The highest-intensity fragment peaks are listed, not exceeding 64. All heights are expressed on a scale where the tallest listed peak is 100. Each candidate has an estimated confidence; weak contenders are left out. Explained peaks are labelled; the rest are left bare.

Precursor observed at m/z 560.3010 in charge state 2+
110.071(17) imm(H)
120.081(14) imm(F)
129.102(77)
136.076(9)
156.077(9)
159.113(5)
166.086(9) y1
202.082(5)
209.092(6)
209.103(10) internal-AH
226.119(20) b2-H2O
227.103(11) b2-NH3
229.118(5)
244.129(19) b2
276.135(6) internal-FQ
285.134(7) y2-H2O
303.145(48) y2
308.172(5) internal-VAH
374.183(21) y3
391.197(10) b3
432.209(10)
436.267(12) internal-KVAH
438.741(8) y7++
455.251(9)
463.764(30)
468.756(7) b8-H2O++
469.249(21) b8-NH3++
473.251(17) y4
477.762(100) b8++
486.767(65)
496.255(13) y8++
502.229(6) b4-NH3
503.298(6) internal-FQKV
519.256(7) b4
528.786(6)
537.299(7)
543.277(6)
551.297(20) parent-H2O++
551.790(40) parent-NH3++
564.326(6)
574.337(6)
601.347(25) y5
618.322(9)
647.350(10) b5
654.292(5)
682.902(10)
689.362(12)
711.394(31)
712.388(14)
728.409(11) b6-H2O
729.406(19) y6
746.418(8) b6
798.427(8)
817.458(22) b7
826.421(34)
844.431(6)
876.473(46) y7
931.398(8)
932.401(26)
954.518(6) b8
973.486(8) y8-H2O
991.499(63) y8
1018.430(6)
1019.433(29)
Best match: KDFQKVAHF (prob. 99%)
Error: +0.2 ppm; Bonds covered: 8 of 8; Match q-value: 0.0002; Organism: Homo sapiens; Order not shown by the fragments: none

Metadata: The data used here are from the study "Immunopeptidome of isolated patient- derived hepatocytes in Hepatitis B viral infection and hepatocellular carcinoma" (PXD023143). The sample material stems from Homo sapiens. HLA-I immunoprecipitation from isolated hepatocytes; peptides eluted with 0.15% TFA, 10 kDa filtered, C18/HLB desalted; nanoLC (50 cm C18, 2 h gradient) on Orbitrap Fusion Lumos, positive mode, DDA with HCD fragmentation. Conditions of this sample: extract: HLA-I bound peptides (immunoprecipitation). Measurement was carried out with no protease digestion. The fragmentation method was HCD, and the measurements were made on Orbitrap Fusion Lumos.